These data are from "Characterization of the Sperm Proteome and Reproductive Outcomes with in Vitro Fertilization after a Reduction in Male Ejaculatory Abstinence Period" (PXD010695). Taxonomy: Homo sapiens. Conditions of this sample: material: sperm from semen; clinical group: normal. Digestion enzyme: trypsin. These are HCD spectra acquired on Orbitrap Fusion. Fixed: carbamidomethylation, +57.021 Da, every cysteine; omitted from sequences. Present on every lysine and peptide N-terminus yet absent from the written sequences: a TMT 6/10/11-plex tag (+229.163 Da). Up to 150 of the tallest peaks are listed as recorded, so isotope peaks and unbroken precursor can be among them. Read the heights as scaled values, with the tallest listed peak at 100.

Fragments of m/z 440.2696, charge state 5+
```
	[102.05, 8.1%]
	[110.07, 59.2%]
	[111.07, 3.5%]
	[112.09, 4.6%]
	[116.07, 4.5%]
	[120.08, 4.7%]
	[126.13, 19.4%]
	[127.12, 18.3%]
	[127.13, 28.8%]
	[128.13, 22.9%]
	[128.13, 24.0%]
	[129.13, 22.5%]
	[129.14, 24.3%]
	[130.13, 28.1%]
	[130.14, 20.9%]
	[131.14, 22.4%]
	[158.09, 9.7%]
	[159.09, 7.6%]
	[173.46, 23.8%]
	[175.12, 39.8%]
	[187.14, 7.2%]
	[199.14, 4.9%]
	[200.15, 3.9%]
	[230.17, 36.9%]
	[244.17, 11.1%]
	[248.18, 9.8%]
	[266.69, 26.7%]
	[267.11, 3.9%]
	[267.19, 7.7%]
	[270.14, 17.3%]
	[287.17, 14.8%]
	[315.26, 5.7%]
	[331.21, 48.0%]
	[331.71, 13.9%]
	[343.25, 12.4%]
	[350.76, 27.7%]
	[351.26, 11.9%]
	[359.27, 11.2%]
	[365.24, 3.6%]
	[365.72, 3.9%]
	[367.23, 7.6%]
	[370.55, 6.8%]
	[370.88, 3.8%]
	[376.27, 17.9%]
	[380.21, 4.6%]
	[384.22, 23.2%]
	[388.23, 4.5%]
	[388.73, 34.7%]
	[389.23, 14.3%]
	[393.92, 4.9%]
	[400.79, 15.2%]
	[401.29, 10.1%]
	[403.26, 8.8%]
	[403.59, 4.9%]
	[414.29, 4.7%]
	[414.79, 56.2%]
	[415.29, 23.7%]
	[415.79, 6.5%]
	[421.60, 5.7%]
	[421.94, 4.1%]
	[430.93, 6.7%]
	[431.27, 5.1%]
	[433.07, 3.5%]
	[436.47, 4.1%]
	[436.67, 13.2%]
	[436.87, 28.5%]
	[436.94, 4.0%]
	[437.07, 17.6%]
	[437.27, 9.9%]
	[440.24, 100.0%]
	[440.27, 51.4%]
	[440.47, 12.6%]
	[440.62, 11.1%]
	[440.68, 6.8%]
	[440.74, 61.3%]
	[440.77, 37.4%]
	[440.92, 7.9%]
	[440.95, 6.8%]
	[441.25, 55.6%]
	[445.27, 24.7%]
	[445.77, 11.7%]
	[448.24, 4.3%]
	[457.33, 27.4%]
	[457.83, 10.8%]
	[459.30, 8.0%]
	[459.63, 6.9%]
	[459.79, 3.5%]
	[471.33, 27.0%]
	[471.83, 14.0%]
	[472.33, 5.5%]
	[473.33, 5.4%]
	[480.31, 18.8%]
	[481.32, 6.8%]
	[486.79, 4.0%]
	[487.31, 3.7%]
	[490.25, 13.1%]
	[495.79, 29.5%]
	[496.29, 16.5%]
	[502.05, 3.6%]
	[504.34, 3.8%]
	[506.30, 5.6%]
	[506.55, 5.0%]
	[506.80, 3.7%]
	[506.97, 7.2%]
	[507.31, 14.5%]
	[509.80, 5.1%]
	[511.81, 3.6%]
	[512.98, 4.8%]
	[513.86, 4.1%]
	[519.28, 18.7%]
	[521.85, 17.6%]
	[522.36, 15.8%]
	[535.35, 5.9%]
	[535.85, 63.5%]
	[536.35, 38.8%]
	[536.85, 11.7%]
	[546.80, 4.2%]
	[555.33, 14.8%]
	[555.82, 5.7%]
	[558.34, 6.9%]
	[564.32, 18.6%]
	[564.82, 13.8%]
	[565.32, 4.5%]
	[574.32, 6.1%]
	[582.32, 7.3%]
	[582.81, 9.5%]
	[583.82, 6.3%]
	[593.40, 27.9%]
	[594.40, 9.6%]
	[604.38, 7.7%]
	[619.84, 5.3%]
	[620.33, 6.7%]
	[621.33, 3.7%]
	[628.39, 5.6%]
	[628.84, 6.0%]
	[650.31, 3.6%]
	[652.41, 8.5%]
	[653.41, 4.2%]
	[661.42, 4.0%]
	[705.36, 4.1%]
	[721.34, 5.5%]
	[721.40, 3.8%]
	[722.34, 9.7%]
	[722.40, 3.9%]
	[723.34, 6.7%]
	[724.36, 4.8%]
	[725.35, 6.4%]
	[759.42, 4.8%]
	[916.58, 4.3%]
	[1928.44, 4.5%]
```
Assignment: LKQIEHTLN(deam)EKR
Est. probability: 99%
Modifications: deamidation on N9
Chemical formula: C89[13C]12H172N23[15N]3O27
Share of listed intensity explained: 56%
Backbone bonds with an ion: 11 of 11
Neutral mass: 2196.312 Da
Order taken from the database: none
Peak assignments:
ion	m/z
imm E	102.05
imm H	110.07
imm H 13C	111.07
imm R-NH3	112.09
tag reporter	126.13
tag reporter	127.12
tag reporter	127.13
tag reporter	128.13
tag reporter	128.13
tag reporter	129.13
tag reporter	129.14
tag reporter	130.13
tag reporter	130.14
tag reporter	131.14
y1-NH3	158.09
y1	175.12
intact tag	230.17
y2++	266.69
EH internal	267.11
y2++ 13C	267.19
a1	315.26
y3++	331.21
y3++ 13C	331.71
b1	343.25
b2++	350.76
b2++ 13C	351.26
y4-NH3++	380.21
y4++	388.73
y4++ 13C	389.23
b6+++	403.26
b6+++ 13C	403.59
b3++	414.79
b3++ 13C	415.29
b3++ 13C2	415.79
parent-H2O^5	436.67
parent-NH3^5	436.87
b7+++	436.94
parent-NH3^5 13C	437.07
parent-NH3^5 13C2	437.27
parent^5	440.27
parent^5 13C	440.47
parent^5 13C2	440.68
y5++	445.27
y5++ 13C	445.77
b4++	471.33
b4++ 13C	471.83
b4++ 13C2	472.33
y6-H2O++	486.79
EK internal	487.31
y6++	495.79
y6++ 13C	496.29
b9+++	512.98
b5++	535.85
b5++ 13C	536.35
b5++ 13C2	536.85
y7++	564.32
y7++ 13C	564.82
y7++ 13C2	565.32
b6++	604.38
y8-H2O++	619.84
y8-NH3++	620.33
y8++	628.84
y3	661.42
y4-NH3	759.42